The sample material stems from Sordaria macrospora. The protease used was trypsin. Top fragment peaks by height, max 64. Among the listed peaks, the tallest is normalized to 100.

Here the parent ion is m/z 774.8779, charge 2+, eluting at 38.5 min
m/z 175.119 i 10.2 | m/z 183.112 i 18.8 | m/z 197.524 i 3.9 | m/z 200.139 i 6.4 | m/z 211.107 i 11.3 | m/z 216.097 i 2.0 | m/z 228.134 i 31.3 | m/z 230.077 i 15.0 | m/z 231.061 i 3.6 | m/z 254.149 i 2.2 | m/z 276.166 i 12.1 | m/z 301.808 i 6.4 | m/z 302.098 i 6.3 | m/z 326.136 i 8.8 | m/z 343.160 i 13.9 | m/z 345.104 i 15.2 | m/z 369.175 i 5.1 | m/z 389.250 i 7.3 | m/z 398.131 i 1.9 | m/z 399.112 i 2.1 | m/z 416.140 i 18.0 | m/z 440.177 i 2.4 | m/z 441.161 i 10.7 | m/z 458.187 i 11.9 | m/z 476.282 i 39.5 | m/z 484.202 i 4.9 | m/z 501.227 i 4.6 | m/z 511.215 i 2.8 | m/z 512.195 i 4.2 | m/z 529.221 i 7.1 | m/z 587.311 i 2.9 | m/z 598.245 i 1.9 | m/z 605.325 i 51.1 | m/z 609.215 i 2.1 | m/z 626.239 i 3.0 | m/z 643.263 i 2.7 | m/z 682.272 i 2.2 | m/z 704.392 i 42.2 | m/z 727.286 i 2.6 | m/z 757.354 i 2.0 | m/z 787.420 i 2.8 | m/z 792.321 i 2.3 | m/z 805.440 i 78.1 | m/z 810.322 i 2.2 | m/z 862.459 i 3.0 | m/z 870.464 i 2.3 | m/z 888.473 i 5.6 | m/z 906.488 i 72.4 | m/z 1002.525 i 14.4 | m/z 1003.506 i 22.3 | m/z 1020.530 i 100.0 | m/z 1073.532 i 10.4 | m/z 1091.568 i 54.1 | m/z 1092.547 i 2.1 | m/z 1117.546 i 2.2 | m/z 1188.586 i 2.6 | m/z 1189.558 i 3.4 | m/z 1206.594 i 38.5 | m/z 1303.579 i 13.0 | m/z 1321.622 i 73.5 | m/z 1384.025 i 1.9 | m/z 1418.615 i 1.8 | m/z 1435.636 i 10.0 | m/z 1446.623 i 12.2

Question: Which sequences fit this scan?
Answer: LNDDANTTVESLTR (99%)

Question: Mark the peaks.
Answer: 175.119 = y1; 200.139 = a2; 211.107 = b2-NH3; 216.097 = internal-NT; 228.134 = b2; 230.077 = internal-ND; 231.061 = internal-DD; 276.166 = y2; 302.098 = internal-DDA; 326.136 = b3-NH3; 343.160 = b3; 345.104 = internal-NDD; 389.250 = y3; 416.140 = internal-NDDA; 440.177 = b4-H2O; 441.161 = b4-NH3; 458.187 = b4; 476.282 = y4; 501.227 = a5; 511.215 = b5-H2O; 512.195 = b5-NH3; 529.221 = b5; 587.311 = y5-H2O; 605.325 = y5; 626.239 = b6-NH3; 643.263 = b6; 704.392 = y6; 727.286 = b7-NH3; 805.440 = y7; 888.473 = y8-H2O; 906.488 = y8; 1002.525 = y9-H2O; 1003.506 = y9-NH3; 1020.530 = y9; 1091.568 = y10; 1188.586 = y11-H2O; 1189.558 = y11-NH3; 1206.594 = y11; 1321.622 = y12

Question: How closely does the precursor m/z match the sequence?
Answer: m/z (calc) = 774.8786; error = -1.0 ppm.

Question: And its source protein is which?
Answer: Nucleoprotein TPR/MLP1 domain-containing protein (SMACR_00642, A0A8S8ZY40), residues 227 to 240.